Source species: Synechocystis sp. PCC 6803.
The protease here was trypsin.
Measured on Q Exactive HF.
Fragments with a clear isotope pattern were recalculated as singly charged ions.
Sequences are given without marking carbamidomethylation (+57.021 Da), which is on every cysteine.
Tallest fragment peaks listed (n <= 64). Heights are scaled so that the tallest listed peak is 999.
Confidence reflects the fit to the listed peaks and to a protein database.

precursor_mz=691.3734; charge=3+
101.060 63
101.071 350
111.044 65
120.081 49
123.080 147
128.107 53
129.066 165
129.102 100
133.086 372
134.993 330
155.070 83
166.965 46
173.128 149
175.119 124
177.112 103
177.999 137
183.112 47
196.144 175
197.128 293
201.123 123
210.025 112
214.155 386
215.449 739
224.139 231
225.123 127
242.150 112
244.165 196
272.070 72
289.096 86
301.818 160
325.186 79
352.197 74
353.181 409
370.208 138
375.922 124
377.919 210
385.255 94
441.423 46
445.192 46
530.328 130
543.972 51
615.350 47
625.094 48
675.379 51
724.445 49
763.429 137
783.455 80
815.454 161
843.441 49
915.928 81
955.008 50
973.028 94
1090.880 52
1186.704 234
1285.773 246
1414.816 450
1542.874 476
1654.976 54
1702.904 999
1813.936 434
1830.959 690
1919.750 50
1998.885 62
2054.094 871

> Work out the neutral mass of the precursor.
The expression (m/z − 1.00728) × 3 evaluates to 2071.098 Da.

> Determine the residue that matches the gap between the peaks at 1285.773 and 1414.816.
The separation is 129.043, consistent with glutamate (E) at residue mass 129.043.

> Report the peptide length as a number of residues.
Peptide length = 17 residues.

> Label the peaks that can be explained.
ion	m/z
y1 +R	175.119
y3 +PL	385.255
y10	1186.704
y11 +V	1285.773
y12 +E	1414.816
y13 +Q	1542.874
y14 +C	1702.904
y15 +Q	1830.959
b2 +QL	242.150
b3 +Q	370.208
y6-NH3	724.445
y13-NH3++	763.429
y14-NH3++	843.441
y15-NH3	1813.936
b2-H2O	224.139
b2-NH3	225.123
b3-H2O	352.197
b3-NH3	353.181
a1	101.071
a2	214.155
internal-LS-CO	173.128
internal-LS-H2O	183.112
internal-LS	201.123
internal-QC	289.096
imm F	120.081

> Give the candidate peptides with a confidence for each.
QLQCQEVQGFLLSRPLR 0.99

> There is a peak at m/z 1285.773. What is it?
For m/z 1285.773, the assignment is y11: the last 11 residues (VQGFLLSRPLR), charge 1+.

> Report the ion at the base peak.
It is y14 at m/z 1702.904: the last 14 residues (CQEVQGFLLSRPLR), charge 1+.

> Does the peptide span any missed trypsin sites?
Missed sites: 0.

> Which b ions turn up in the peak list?
b2 and b3.